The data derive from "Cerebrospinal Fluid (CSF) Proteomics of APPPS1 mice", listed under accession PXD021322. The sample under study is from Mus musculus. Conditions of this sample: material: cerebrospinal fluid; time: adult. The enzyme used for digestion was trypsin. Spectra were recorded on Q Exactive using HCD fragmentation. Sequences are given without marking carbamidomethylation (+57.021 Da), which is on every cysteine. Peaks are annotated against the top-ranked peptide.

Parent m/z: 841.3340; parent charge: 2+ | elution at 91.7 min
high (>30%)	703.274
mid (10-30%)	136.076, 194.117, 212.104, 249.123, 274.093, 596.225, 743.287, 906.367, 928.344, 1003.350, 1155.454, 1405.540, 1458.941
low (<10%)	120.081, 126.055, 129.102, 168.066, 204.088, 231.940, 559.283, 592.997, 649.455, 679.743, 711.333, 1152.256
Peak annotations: 596.225 -> y4 | 743.287 -> y5 | 1405.540 -> y10 | 703.274 -> y10²⁺ | 249.123 -> a2 | 212.104 -> int(PN) | 120.081 -> imm(F) | 136.076 -> imm(Y)
Plausible peptides:
#1 FEPNCQYFCTCR - 0.90
Modifications: only the fixed ones
Formula: C71H100N20O22S3
Calculated monoisotopic mass: 1680.6483 Da
Bonds covered: 3 of 11
Protein match: CCN family member 3 (Ccn3, Q64299)
Residues: 117-128
Observed mass: 1680.653 Da